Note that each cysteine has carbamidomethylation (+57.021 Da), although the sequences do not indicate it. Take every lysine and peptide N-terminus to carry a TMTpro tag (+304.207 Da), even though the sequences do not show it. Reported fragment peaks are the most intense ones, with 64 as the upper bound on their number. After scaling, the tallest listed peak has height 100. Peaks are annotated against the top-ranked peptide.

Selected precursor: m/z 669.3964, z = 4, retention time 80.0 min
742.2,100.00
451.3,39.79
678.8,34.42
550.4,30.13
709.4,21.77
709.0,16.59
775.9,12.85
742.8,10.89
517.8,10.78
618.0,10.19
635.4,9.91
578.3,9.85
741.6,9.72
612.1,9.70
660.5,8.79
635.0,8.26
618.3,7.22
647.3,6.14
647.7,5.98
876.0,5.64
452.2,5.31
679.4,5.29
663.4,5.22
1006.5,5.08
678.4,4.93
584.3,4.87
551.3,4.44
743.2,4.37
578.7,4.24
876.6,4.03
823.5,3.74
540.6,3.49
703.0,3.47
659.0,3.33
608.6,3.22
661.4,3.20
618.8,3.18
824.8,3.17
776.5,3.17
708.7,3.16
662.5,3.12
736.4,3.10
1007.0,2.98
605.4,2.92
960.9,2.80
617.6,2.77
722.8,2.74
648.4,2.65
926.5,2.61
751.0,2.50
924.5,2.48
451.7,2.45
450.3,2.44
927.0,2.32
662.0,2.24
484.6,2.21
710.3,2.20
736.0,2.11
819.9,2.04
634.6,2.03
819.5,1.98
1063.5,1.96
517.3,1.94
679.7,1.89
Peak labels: 451.3 is y1 +K, 550.4 is y2 +V, 663.4 is y3 +L, 823.5 is y4 +C, 924.5 is y5 +T, 612.1 is y8++ +VSL, 775.9 is b8++, 551.3 is y2 isotope
Hits:
- EELTKNQVSLTCLVK | firm, 99%
Formula: C99[13C]21H207N23[15N]6O35S
Calculated mass: 2673.5557 Da
Explained intensity: 21%
Cleavages seen: 7 of 14
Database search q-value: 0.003
Measured neutral mass: 2673.556 Da
Stretches of unproven order: E1-Q7, S9-L10

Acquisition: Biological source: Macaca mulatta. Seminal fluid proteins digested on S-Trap micro with trypsin, labelled with TMTpro 18-plex in two plexes with pooled references; 2D reversed-phase fractionation (20 fractions), 140-min LC, Orbitrap Fusion SPS-MS3. Conditions of this sample: run type: fraction series; material: seminal fluid; mixed conditions: pre-THC, moderate THC, heavy THC and post-discontinuation samples plus pooled reference. Protease for the digest: trypsin. The mass spectrometer was Orbitrap Fusion. The fragment scans are low resolution (about ±0.5 m/z).